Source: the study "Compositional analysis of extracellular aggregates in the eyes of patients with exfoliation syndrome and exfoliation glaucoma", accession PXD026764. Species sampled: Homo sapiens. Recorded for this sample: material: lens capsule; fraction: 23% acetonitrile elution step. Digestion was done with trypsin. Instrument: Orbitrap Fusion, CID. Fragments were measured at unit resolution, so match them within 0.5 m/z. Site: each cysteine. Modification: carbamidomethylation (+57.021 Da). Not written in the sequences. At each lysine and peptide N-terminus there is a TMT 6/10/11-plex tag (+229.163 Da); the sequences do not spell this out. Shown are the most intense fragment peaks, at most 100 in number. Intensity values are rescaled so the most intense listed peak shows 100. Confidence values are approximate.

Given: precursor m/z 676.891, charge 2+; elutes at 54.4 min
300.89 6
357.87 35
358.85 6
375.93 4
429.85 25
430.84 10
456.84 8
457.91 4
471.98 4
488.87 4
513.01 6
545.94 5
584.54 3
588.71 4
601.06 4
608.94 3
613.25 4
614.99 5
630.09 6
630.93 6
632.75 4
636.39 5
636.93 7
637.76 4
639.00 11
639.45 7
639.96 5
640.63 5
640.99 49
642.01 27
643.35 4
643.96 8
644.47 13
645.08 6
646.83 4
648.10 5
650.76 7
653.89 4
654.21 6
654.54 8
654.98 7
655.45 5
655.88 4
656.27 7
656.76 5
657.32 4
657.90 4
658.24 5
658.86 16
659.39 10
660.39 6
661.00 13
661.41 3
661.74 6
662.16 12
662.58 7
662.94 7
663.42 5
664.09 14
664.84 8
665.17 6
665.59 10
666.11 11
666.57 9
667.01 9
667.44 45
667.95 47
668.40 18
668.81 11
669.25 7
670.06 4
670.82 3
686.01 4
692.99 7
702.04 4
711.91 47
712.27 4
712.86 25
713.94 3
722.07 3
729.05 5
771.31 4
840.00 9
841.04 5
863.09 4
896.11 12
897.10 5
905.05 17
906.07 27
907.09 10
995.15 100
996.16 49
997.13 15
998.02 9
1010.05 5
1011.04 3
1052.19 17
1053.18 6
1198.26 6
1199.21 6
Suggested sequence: IAVQPGTVGPQG
ID confidence: probable, 85%
Next best: none
Formula: C57[13C]4H102N15[15N]O18
Monoisotopic mass: 1351.7663 Da
Bonds covered: 6 of 11
Protein: Collagen alpha-2(IV) chain (COL4A2, P08572)
Residues: 1397-1408
Neutral mass: 1351.767 Da
Order not shown by the fragments: I1-V3, G6-T7, P10-G12
Peak labels: 300.89 -> y3, 357.87 -> y4, 358.85 -> y4 13C, 456.84 -> y5, 513.01 -> b3, 614.99 -> y7, 640.99 -> b4, 642.01 -> b4 13C, 667.95 -> p-H2O(2+), 711.91 -> y8, 840.00 -> y9, 841.04 -> y9 13C, 896.11 -> b7, 897.10 -> b7 13C, 995.15 -> b8, 996.16 -> b8 13C, 1052.19 -> b9, 1053.18 -> b9 13C